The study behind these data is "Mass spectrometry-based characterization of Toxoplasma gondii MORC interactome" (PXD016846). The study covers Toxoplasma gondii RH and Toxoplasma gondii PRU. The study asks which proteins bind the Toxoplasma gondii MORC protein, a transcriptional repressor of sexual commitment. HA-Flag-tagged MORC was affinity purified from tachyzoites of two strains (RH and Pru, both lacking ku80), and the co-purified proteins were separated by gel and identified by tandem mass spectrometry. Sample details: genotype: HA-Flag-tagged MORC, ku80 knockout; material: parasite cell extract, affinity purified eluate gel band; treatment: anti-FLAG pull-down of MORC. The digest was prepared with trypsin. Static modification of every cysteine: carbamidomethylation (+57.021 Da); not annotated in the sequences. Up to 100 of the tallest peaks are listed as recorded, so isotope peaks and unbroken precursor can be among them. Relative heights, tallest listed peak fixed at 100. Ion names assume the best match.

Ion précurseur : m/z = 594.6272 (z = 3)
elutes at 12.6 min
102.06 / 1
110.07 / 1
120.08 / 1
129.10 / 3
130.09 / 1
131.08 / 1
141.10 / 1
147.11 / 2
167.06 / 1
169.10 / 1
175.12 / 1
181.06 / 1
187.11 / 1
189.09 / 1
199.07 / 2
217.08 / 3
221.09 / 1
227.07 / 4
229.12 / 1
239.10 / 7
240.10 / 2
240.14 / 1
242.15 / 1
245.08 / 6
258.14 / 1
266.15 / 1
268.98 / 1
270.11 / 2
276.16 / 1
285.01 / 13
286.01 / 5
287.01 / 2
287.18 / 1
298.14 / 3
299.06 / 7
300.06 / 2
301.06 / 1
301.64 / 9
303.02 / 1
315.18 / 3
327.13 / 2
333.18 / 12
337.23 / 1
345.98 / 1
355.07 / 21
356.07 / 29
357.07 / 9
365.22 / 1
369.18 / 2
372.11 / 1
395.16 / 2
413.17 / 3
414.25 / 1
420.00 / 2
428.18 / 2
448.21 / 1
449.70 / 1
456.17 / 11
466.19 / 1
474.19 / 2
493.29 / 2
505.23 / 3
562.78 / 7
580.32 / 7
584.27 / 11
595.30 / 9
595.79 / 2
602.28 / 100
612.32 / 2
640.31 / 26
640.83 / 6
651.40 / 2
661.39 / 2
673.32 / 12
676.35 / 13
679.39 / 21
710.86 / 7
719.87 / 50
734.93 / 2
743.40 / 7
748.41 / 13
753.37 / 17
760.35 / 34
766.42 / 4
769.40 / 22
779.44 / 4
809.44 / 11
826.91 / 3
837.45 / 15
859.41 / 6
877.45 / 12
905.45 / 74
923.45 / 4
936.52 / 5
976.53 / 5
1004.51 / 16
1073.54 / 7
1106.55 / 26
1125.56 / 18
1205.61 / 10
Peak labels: 147.11 y_1 +K, 276.16 y_2 +E, 333.18 y_3 +G, 448.21 y_4 +D, 505.23 y_5 +G, 602.28 y_6 +P, 301.64 y_6^2+, 673.32 y_7 +A, 760.35 y_8 +S, 859.41 y_9 +V, 562.78 y_12^2+ +PPA, 640.83 y_13^2+ +R, 676.35 y_14^2+ +A, 719.87 y_15^2+ +S, 769.40 y_16^2+ +V, 826.91 y_17^2+ +D, 245.08 b_2 +ED, 129.10 y_1-H2O, 130.09 y_1-NH3, 258.14 y_2-H2O, 584.27 y_6-H2O, 1106.55 y_12-H2O, 710.86 y_15-H2O^2+, 227.07 b_2-H2O, 413.17 b_4-H2O, 640.31 b_6-H2O, 369.18 b_7-H2O^2+, 905.45 b_9-H2O, 1004.51 b_10-H2O, 102.06 a_1, 217.08 a_2, 141.10 int. PA-CO, 169.10 int. PA, 187.11 int. VS, 266.15 int. PPA, 270.11 int. PGD, 315.18 int. SAR, 327.13 int. PGDG, 365.22 int. PPAV, 414.25 int. VSAR, 456.17 int. PGDGE
Sequence: EDVSARPPAVSAPGDGEK (prob. 0.99)
Modifications: none | Chemical formula: C74H120N22O29 | Calculated mass: 1780.8592 Da | Precursor mass error: +0.3 ppm | Intensity explained: 61% | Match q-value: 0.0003 | Protein: Dynamin-like protein, putative (BN1205_058930, B9Q341) | Observed mass: 1780.860 Da | Order taken from the database: P7-A9